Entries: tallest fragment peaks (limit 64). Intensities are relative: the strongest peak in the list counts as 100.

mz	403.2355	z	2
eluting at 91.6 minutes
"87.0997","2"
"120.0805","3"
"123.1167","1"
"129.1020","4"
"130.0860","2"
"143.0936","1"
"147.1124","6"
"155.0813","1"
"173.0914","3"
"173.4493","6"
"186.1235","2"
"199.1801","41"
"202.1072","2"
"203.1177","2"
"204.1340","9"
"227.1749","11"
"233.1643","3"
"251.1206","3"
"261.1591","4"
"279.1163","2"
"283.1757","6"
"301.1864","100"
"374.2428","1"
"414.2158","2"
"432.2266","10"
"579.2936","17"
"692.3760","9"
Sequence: ILFMPGK
Certainty: 99%
Mods: none | Chemical formula: C39H64N8O8S | Precursor error: -0.4 ppm | Precursor neutral mass: 804.456 Da | Residues the ladder does not order: none
Assignments: Imm-F at 120.08, y1-H2O at 129.10, y1-NH3 at 130.09, y1 at 147.11, int PG at 155.08, y2-H2O at 186.12, a2 at 199.18, y2 at 204.13, b2 at 227.17, int LF-CO at 233.16, int FM-CO at 251.12, int LF at 261.16, int FM at 279.12, y3-H2O at 283.18, y3 at 301.19, b3 at 374.24, y4-H2O at 414.22, y4 at 432.23, y5 at 579.29, y6 at 692.38

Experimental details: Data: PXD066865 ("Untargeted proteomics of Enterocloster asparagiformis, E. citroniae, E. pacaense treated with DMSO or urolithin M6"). Conditions of this sample: material: cell lysate; treatment: vehicle (DMSO); time: 4 h. The enzyme used for digestion was trypsin. Spectrometer: Orbitrap Fusion.